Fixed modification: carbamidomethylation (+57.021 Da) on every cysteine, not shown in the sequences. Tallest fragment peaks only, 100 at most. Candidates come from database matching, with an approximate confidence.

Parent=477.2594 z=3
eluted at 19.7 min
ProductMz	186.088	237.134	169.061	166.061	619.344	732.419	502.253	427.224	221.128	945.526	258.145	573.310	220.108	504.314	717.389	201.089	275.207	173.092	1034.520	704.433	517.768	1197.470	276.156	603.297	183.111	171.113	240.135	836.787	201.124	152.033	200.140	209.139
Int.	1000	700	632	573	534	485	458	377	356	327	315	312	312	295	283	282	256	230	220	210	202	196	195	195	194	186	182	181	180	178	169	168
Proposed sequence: GQVAEGGVLDASAKK
Confidence: 0.99
Other possibilities: nothing close
PTMs: none; Chemical formula: C60H104N18O22; Cleavages seen: 7 of 14; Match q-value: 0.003; Peptide ends: one end was not made by the enzyme; Residues the ladder does not order: G1-Q2, A4-E5, G6-V8, A11-A13
Assignments:
169.061 b2-NH3
186.088 b2
275.207 y2
504.314 y5
573.310 y12^2+
619.344 y6
732.419 y7
945.526 y10

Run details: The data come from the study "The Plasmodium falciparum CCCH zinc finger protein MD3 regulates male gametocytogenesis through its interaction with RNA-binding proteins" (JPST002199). The sample: organism: Plasmodium falciparum. Enzyme used for proteolysis: trypsin. The fragmentation method was HCD.